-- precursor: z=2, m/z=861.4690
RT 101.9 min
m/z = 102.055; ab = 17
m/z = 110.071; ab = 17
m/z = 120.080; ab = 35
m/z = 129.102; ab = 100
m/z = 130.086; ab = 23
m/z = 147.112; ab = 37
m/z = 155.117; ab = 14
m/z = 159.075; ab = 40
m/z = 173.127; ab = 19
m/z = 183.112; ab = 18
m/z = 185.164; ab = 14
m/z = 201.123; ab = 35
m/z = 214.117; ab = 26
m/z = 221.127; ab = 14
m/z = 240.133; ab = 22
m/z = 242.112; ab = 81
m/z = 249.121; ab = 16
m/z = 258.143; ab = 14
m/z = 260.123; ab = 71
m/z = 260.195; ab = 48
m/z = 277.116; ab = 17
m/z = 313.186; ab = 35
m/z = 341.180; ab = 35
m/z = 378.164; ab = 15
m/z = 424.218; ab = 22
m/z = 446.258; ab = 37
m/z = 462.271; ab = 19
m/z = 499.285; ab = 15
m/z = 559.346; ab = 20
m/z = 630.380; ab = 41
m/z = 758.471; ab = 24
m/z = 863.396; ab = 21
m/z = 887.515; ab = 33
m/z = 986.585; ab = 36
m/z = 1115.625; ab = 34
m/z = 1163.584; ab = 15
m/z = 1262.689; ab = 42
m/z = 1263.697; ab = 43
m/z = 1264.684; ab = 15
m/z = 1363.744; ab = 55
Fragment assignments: y1 at 147.112 | y2 at 260.195 | y4 at 446.258 | y5 at 559.346 | y6 at 630.380 | y7 at 758.471 | y8 at 887.515 | y9 at 986.585 | y10 at 1115.625 | y11 at 1262.689 | y12 at 1363.744 | b2 at 159.075 | b3 at 260.123 | b11 at 1163.584 | y1-H2O at 129.102 | y1-NH3 at 130.086 | b3-H2O at 242.112 | b4-H2O at 341.180 | TV-CO internal at 173.127 | TV-H2O internal at 183.112 | TV internal at 201.123 | TF-CO internal at 221.127 | EK-H2O internal at 240.133 | TF internal at 249.121 | EK internal at 258.143 | FE internal at 277.116 | TFE internal at 378.164 | imm E at 102.055 | imm F at 120.080 | y11 isotope at 1263.697
Peptide matches:
* TGTVTFEVEKAIGEIK [99%]
Elemental formula: C77H128N18O26 | Calculated monoisotopic mass: 1720.9247 Da | Precursor mass error: -0.7 ppm | Backbone bonds with an ion: 13 of 15 | Taxon: Bacillus subtilis

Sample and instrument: The sample was prepared from Bacillus subtilis subsp. subtilis str. 168. Recorded for this sample: strain: 168 trp+; material: cells (intracellular proteins); extract: Lys-C digest; method: Q Exactive, HCD. Fragmentation method: HCD.